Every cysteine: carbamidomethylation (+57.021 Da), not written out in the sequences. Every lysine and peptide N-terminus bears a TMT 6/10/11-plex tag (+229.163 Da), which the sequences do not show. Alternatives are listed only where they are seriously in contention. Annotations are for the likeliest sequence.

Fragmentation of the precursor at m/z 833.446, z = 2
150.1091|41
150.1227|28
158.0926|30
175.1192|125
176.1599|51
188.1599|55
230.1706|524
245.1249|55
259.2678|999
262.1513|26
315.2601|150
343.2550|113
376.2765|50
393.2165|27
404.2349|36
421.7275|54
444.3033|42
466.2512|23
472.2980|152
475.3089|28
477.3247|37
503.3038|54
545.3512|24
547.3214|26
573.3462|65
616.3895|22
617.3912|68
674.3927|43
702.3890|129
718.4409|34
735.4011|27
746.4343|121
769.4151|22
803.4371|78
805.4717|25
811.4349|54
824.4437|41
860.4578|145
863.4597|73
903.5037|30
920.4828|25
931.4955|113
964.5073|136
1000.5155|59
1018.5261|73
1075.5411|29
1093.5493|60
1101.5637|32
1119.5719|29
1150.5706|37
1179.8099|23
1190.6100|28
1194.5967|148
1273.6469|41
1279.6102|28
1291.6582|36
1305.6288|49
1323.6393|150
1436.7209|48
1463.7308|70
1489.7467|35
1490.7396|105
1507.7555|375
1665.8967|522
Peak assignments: y1 +R (175.1192); y2 +S (262.1513); y5 +ATI (547.3214); y7 +ST (735.4011); y9 +GA (863.4597); y10 +T (964.5073); y11 +E (1093.5493); y12 +T (1194.5967); y13 +E (1323.6393); b1 +I (343.2550); b2 +E (472.2980); b3 +T (573.3462); b4 +E (702.3890); b5 +T (803.4371); b6 +G (860.4578); b7 +A (931.4955); b8 +S (1018.5261); b9 +T (1119.5719); b10 +A (1190.6100); b11 +T (1291.6582); y1-NH3 (158.0926); y2-NH3 (245.1249); y11-H2O (1075.5411); y13-H2O (1305.6288); b8-H2O (1000.5155); b9-H2O (1101.5637); b11-H2O (1273.6469); a1 (315.2601); a2 (444.3033); a3 (545.3512); a4 (674.3927); a7 (903.5037); parent-H2O++ (824.4437); parent (1665.8967); tag ion (230.1706)
ID: IETETGASTATISR
Probability correct: 0.99
Monoisotopic mass: 1664.8784 Da
Backbone bonds with an ion: 13 of 13
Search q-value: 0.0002
Taxon: Bacillus subtilis
Measured neutral mass: 1664.877 Da
Order not shown by the fragments: none

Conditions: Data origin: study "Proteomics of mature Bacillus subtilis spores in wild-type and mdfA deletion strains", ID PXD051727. Origin (species): Bacillus subtilis PY79. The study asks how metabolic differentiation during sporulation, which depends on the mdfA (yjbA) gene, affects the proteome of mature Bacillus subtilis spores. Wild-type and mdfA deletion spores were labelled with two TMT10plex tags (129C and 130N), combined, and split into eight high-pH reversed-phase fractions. The sample: strain: PY79; material: mature spores; extract: high pH reversed-phase peptide fraction; fraction: 2. Peptides were produced with trypsin as the protease. MS used: Orbitrap Fusion.